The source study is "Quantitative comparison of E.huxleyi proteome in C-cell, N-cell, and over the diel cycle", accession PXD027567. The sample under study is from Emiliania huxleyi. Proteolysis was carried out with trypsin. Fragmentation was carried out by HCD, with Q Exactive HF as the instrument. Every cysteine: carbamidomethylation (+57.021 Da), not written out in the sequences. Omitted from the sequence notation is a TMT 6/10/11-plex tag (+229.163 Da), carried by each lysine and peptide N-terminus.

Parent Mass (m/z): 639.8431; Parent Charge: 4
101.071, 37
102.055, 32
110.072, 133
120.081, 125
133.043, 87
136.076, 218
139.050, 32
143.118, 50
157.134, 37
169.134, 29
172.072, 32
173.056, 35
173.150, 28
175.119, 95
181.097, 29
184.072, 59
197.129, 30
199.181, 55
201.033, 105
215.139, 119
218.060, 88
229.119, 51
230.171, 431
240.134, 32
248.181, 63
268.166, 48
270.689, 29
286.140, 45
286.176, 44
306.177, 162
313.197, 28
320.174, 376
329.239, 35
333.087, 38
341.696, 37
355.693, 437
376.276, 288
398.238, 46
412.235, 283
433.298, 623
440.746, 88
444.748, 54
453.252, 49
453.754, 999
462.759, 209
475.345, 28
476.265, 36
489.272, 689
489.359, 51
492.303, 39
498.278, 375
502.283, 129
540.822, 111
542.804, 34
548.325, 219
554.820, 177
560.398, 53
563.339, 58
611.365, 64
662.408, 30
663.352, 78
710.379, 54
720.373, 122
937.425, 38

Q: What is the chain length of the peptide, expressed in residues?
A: It contains 21 residues.

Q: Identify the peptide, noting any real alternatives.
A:
  NTGHALTAILLDGIGCGDDGK	99%

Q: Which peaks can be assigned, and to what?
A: 110.072 (imm. H), 133.043 (imm. C(cam)), 173.056 (int. DG), 197.129 (int. LT-18), 215.139 (int. LT), 218.060 (int. GC), 229.119 (int. LD), 230.171 (intact tag), 268.166 (int. ALT-18), 286.140 (int. LDG), 286.176 (int. ALT), 320.174 (b4^2), 333.087 (int. CGD), 355.693 (b5^2), 376.276 (y1), 412.235 (b6^2), 433.298 (y2), 453.754 (b7-18^2), 462.759 (b7^2), 489.272 (b8-18^2), 498.278 (b8^2), 502.283 (b3), 548.325 (y3), 554.820 (b9^2), 611.365 (b10^2), 663.352 (y4), 710.379 (b5), 720.373 (y5), 937.425 (y7)

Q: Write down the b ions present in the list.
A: b3, b4, b5, b6, b7, b8, b9 and b10.

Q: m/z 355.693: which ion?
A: Ion b5^2 is the peak at m/z 355.693: the first 5 residues (NTGHA), charge 2+.

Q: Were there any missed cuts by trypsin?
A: Missed cleavages: none.

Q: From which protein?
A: Fe/B12 periplasmic-binding domain-containing protein (EMIHUDRAFT_54552, R1EBU0), residues 181 to 201.